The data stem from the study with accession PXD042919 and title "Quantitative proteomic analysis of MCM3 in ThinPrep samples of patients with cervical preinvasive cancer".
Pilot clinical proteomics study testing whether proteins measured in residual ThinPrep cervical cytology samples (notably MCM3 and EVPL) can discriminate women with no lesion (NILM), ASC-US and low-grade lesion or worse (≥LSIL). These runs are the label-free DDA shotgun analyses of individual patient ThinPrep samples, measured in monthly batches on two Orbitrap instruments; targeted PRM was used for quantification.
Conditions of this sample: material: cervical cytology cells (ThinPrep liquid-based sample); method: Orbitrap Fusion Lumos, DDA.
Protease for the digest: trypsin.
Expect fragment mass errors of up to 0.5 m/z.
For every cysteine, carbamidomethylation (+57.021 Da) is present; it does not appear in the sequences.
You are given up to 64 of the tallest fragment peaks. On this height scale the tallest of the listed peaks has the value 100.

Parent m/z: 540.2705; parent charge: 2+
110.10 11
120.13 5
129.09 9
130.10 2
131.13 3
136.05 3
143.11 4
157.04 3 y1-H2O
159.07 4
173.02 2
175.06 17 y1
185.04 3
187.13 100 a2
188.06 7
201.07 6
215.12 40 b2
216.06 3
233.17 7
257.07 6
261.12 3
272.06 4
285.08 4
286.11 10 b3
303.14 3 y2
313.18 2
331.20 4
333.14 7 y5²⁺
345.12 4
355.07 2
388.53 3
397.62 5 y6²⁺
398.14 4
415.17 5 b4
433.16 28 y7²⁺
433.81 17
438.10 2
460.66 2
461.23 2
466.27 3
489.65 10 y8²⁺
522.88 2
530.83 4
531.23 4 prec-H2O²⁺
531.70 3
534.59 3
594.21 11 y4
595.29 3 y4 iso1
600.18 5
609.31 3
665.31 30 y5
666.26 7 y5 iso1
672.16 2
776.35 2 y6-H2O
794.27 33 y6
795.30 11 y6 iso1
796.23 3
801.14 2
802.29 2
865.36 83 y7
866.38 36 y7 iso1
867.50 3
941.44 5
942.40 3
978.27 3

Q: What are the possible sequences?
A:
#1 TLAEACMKR (0.99)

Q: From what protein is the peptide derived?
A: Desmocollin-2 (DSC2, Q02487), residues 893 to 901.